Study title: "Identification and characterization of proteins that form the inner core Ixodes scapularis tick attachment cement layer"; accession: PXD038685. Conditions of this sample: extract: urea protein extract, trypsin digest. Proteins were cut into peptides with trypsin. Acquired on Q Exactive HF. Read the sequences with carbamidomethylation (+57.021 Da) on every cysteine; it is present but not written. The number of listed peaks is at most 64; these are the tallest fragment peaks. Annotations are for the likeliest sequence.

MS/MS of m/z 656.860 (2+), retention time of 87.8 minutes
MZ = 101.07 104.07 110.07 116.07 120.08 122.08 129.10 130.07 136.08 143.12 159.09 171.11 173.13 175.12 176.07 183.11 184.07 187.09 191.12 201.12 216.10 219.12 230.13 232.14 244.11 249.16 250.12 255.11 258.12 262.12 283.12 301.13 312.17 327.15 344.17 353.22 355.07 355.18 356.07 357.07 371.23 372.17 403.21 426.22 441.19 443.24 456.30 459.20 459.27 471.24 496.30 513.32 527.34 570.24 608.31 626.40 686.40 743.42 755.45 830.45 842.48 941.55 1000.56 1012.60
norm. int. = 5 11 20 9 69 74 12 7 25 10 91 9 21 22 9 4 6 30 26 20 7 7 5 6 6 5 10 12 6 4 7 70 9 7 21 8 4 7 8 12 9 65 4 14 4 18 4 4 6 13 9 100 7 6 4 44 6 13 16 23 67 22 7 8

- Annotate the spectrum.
  513.32: y4, 159.09: imm(W), 301.13: b3, 842.48: y7, 372.17: b4, 626.40: y5, 175.12: y1, 941.55: y8, 344.17: a4, 443.24: a5, 755.45: y6, 471.24: b5, 143.12: int AV-28, 171.11: int AV, 283.12: b3-18, 244.11: int GW, 258.12: int WA, 101.07: imm(Q), 230.13: int WA-28

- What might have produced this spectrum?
  GGWAVSEIPLQR (confident)